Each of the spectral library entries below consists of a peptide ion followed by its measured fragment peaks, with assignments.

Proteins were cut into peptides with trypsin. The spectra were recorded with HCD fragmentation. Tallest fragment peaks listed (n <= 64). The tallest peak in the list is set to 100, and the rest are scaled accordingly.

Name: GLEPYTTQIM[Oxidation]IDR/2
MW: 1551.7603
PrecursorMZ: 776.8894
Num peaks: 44
143.118 83 a2
147.113 10
147.640 7
153.229 8
157.562 6
171.113 69 b2
173.130 9
175.119 46 y1
175.439 7
188.829 7
201.124 10
215.140 9
215.707 10
233.128 76 int. PY-CO
261.123 48 int. PY
274.250 9
344.160 10 int. PYT-H2O
362.173 14 int. PYT
403.228 12 y3
423.792 10
550.273 21 y4
595.321 11
599.356 13
618.309 23 y10-H2O^2+
624.144 12
627.316 53 y10^2+
663.352 38 y5
664.345 14
727.414 12 y6-CH4SO
758.417 16
791.410 42 y6
828.459 44 y7-CH4SO
861.422 24
892.460 57 y7
929.504 57 y8-CH4SO
974.506 15
993.502 100 y8
1010.265 13
1047.145 13
1054.591 11
1156.564 38 y9
1189.631 91
1190.614 99
1253.618 79 y10
Match probability: 99%

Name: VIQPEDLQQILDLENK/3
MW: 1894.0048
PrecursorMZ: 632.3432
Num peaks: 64
147.113 10 y1
173.128 7
185.165 63 a2
199.107 5 int. PE-CO
201.124 24 int. DL-CO
209.092 7 int. PE-H2O
213.160 32 b2
215.139 5 int. LE-CO
226.117 6 int. QP
227.103 8 int. PE
227.174 5 int. IL
229.118 23 int. DL
240.099 6
242.150 20 int. IQ
243.133 7 int. LE
244.128 9 y2-NH3
261.156 48 y2
331.199 9
341.218 31 b3
342.130 48 int. PED
357.178 8 int. DLQ
358.163 8 int. EDL
372.189 17 y3-H2O
390.202 17 y3
427.221 6
452.185 7
452.249 7
453.163 30
453.228 6
455.217 17 int. PEDL
467.256 5
470.195 8
503.282 36 y4
554.284 6
566.252 8
571.301 5
579.250 8
579.741 6
583.271 47 int. PEDLQ
588.252 17
589.248 6
600.303 8 y5-H2O
610.272 6
611.274 6
618.310 57 y5
665.322 5 b6-NH3
667.367 6
682.339 40 b6
683.352 17
694.313 15
711.335 23 int. PEDLQQ
731.393 100 y6
777.909 6 y13^2+
794.364 6
795.430 21 b7
822.354 6
824.416 18
839.395 5
844.474 45 y7
923.483 7 b8
955.512 30 y8-NH3
972.544 21 y8
974.584 6
1051.534 7 b9
Match probability: 99%